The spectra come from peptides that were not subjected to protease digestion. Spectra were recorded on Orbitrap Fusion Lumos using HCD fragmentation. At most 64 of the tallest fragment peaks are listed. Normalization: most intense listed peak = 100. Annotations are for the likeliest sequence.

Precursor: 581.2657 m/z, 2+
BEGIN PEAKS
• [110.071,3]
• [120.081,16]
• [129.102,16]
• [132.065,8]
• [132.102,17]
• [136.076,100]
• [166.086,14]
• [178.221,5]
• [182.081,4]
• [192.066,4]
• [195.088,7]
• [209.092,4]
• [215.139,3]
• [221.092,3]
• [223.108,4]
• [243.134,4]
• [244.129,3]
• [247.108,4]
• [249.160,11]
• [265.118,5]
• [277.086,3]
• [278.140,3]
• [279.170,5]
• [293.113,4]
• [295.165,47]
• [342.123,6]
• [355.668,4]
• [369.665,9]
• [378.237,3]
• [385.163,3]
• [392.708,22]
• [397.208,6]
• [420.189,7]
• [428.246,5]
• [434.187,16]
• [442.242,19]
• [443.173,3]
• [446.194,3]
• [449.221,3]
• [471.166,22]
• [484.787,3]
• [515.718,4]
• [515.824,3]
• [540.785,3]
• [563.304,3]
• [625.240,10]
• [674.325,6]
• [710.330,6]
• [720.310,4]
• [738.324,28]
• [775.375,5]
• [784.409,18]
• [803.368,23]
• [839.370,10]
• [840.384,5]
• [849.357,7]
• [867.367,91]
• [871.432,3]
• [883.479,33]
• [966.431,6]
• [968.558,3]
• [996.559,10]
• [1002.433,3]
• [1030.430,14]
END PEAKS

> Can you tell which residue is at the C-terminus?
Leucine or isoleucine [L/I].

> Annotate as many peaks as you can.
132.102 → y1
295.165 → y2
195.088 → b2
342.123 → b3
471.166 → b4
625.240 → b6
738.324 → b7
369.665 → b7 2+
867.367 → b8
434.187 → b8 2+
1030.430 → b9
515.718 → b9 2+
674.325 → b7-CH4SO
720.310 → b7-H2O
803.368 → b8-CH4SO
849.357 → b8-H2O
966.431 → b9-CH4SO
443.173 → a4
710.330 → a7
839.370 → a8
1002.433 → a9
215.139 → internal-LE-CO
243.134 → internal-LE
265.118 → internal-EY-CO
277.086 → internal-M(+15.99)E
293.113 → internal-EY
397.208 → internal-EPGL
110.071 → imm(H)
136.076 → imm(Y)

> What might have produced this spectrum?
1. GHM(+15.99)EPGLEYL [99%]

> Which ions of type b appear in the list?
b2, b3, b4, b6, b7, b8 and b9.